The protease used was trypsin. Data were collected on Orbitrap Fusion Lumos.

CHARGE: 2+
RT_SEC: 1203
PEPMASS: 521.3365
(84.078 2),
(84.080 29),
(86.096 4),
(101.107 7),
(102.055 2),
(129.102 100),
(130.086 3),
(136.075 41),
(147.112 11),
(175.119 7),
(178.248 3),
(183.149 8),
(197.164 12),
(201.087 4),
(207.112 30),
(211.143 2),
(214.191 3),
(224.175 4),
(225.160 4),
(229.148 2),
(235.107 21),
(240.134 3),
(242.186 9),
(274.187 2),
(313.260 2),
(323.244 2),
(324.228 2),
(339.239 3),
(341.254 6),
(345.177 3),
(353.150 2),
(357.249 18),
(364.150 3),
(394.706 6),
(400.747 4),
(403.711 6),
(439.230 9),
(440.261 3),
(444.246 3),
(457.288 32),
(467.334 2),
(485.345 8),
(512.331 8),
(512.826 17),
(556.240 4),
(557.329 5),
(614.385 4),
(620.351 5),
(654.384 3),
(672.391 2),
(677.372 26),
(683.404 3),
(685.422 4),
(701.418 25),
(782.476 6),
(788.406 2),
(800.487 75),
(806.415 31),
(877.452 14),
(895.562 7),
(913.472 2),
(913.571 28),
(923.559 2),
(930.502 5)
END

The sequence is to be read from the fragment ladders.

A neutral mass of 1040.658 Da follows from the precursor at m/z 521.3365 with charge 2+.

The y series goes from the C-terminus, and its starting value is water plus a proton (19.018):
y1 147.112: +128.094 = K
y3 357.249: +210.137 = a gap that could be L/I + P
y4 485.345: +128.096 = K
y5 614.385: +129.040 = E
y6 701.418: +87.033 = S
y7 800.487: +99.069 = V
y8 913.571: +113.084 = L/I
Delta mass, final y ion to intact peptide (MH+): 128.09 = K

Take a proton (1.007) as the start and read the b series from the N-terminus:
b2 242.186: +241.179 = a gap that could be K + L/I
b3 341.254: +99.068 = V
b5 557.329: +216.075 = a gap that could be D + T, or E + S
b6 685.422: +128.093 = K
b7 782.476: +97.054 = P
b8 895.562: +113.086 = L/I
The gap from the last b ion to the whole peptide (MH+, less water) is 128.09, which corresponds to K

The peptide assignment is KIVSEKPLK, for which the calculated mass is 1040.659 Da. Caveat: nothing in these steps tells L from I.

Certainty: very strong, 99%
Peak labels:
imm. K-NH3: 84.08
imm. L/I: 86.10
a1: 101.11
imm. E: 102.06
y1-H2O: 129.10
y1-NH3: 130.09
y1: 147.11
int. PL-CO: 183.15
int. PL: 211.14
a2: 214.19
b2-H2O: 224.18
b2-NH3: 225.16
b2: 242.19
a3: 313.26
b3-H2O: 323.24
b3-NH3: 324.23
y3-H2O: 339.24
b3: 341.25
int. SEK: 345.18
y3: 357.25
y7 2+: 400.75
int. VSEK: 444.25
y8 2+: 457.29
y4-H2O: 467.33
y4: 485.35
precursor-H2O 2+: 512.33
precursor-NH3 2+: 512.83
b5: 557.33
y5: 614.39
y6-H2O: 683.40
b6: 685.42
y6: 701.42
b7: 782.48
y7: 800.49
b8: 895.56
y8: 913.57